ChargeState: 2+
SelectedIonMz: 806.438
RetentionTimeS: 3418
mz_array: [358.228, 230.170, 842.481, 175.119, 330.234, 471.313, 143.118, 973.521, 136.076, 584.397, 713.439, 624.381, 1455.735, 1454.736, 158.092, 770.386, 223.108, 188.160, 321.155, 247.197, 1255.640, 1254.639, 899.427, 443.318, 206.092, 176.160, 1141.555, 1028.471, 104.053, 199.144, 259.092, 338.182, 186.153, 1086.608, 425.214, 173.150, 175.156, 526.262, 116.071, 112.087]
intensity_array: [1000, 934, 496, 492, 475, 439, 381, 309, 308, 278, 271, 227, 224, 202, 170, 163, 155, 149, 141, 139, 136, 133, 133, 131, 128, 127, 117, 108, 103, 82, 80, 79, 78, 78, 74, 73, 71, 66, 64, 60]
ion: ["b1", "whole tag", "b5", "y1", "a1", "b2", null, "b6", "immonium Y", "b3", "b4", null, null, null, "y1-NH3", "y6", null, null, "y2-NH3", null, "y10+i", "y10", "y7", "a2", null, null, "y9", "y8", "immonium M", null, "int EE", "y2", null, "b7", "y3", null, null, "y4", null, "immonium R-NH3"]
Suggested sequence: [TMT6plex]-QLLEEMLTSYR
ID confidence: strong
Modified residues: a TMT 6/10/11-plex tag on the N-terminus
Formula: C68[13C]4H119N16[15N]O22S
Calculated mass: 1610.8541 Da
Protein's organism: Mus musculus

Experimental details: The sample originates from Mus musculus. Conditions of this sample: strain: C57BL/6 background; material: tibialis anterior muscle; health: mixed: healthy and Duchenne muscular dystrophy models; multiplexed genotypes: wild type, mdx, mdx52 (3 mice each); fraction: IEF fraction 50. Protein digestion was performed with trypsin. Setup: Q Exactive, HCD.